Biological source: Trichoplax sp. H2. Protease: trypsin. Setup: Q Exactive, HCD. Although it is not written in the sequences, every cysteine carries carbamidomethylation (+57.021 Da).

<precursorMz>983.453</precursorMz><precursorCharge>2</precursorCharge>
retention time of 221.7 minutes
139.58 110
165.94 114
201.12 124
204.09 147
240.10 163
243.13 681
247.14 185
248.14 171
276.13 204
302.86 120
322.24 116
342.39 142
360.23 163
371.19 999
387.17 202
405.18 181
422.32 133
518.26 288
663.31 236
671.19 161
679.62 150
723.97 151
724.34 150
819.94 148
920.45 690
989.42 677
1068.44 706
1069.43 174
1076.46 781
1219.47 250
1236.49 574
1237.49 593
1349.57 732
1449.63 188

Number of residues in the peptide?
The peptide has 16 residues.

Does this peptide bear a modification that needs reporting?
No reportable modification.

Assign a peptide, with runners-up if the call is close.
IEQFVLCSPNDNESWK - 99%

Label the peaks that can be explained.
y(5): 663.31
y(8): 989.42
y(9): 1076.46
y(10): 1236.49
y(11): 1349.57
b(2): 243.13
b(3): 371.19
b(4): 518.26
y(10)-NH3: 1219.47
int(FV): 247.14
int(QF-CO): 248.14
int(QF): 276.13
int(FVL): 360.23
int(EQF-H2O): 387.17
int(EQF): 405.18
y(10) iso1: 1237.49